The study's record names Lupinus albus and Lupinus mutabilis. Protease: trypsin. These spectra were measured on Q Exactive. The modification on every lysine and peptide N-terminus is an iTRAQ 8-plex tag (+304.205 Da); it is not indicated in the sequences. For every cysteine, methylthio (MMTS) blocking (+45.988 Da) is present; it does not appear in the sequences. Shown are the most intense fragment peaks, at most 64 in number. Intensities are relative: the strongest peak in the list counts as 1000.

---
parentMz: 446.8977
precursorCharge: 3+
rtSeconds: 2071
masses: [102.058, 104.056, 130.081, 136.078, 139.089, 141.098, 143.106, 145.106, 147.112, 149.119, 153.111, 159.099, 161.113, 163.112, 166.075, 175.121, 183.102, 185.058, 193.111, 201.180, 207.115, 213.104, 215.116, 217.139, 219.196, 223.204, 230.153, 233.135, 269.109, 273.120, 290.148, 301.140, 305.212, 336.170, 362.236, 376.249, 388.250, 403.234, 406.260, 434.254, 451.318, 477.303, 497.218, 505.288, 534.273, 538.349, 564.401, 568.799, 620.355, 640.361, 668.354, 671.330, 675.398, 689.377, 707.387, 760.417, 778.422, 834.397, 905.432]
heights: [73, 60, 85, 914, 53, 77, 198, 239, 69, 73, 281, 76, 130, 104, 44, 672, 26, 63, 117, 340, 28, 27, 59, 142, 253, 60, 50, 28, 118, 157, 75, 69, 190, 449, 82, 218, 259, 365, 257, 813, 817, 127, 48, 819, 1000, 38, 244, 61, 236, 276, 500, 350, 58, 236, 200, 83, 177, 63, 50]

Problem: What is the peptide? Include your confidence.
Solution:
- EAYHMIDR, probability 0.99

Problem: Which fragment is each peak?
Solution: {"immonium M": 104.056, "immonium Y": 136.078, "y1": 175.121, "y3-H2O++": 193.111, "int HM": 269.109, "y2-NH3": 273.120, "y2": 290.148, "tag ion": 305.212, "y5++": 336.170, "y3": 403.234, "a1": 406.260, "b1": 434.254, "a2": 477.303, "int HMID": 497.218, "b2": 505.288, "y4": 534.273, "a3": 640.361, "b3": 668.354, "y5": 671.330, "y6": 834.397, "y7": 905.432}

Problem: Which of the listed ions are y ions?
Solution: y1, y2, y3, y4, y5, y6 and y7.